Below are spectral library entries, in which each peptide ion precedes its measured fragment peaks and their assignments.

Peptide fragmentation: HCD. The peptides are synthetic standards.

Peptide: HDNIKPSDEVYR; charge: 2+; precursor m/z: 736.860
110.071	62	imm(H)
129.102	28	?
147.415	26	?
147.426	22	?
147.438	21	?
175.119	63	y1
203.518	20	?
211.042	25	?
253.093	332	b2
277.183	20	?
343.160	25	DNI internal
349.124	44	b3-H2O
367.136	153	b3
419.313	21	?
437.250	54	y3
452.224	124	a4
480.220	535	b4
480.260	24	?
485.290	22	?
519.202	20	?
566.294	200	y4
575.731	20	?
590.301	22	b5-H2O
591.290	24	b5-NH3
608.314	427	b5
610.818	266	y10^2
634.689	23	?
666.431	20	?
668.330	269	y11^2
697.346	291	?
706.835	23	?
707.347	33	?
711.368	25	?
714.234	22	?
716.355	32	?
718.403	21	?
719.344	31	?
719.836	27	?
727.292	24	?
727.855	574	precursor-H2O^2
728.352	654	precursor-NH3^2
743.013	24	?
754.556	20	?
774.629	21	?
830.557	20	?
850.351	20	?
852.020	20	?
853.986	24	?
865.404	999	y7
894.487	21	?
907.427	141	b8
933.417	35	?
993.500	441	y8
1012.378	22	?
1036.471	36	b9
1095.818	21	?
1106.586	102	y9
1203.599	22	y10-NH3
1220.626	253	y10
1298.603	31	b11
1335.655	80	y11
1346.616	28	?
1387.514	26	?
1403.279	22	?
Conf.: high